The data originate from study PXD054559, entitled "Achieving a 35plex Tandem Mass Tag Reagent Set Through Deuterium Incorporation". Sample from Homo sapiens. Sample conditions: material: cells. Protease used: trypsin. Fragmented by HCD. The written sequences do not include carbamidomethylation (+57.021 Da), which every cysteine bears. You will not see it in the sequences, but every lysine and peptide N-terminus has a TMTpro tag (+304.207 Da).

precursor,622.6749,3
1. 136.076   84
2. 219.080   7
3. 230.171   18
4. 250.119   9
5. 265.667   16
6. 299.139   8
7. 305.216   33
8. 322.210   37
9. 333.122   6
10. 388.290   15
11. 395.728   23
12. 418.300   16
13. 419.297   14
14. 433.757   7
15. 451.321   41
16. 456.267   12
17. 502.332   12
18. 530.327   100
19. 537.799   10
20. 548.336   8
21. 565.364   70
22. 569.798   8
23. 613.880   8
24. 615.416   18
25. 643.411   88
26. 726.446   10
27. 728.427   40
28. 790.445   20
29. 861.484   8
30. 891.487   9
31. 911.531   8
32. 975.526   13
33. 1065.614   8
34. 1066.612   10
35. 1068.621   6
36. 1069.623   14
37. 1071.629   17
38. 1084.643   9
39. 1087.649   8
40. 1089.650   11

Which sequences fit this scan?
PQLM[Oxidation]ANYYNK
Confidence: 0.99

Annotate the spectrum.
immonium Y 136.076; int. M[Oxidation]A 219.080; intact tag 305.216; int. M[Oxidation]AN 333.122; y1 451.321; a2 502.332; b2 530.327; y2-17 548.336; y2 565.364; a3 615.416; b3 643.411; b4-64 726.446; y3 728.427; b4 790.445; b5 861.484; y4 891.487; b6-64 911.531; b6 975.526

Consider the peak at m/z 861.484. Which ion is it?
For m/z 861.484, the assignment is b5: the first 5 residues (PQLMA), charge 1+.

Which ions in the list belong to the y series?
y1, y2, y3 and y4.

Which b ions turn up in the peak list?
b2, b3, b4, b5 and b6.

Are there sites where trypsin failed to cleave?
None were missed.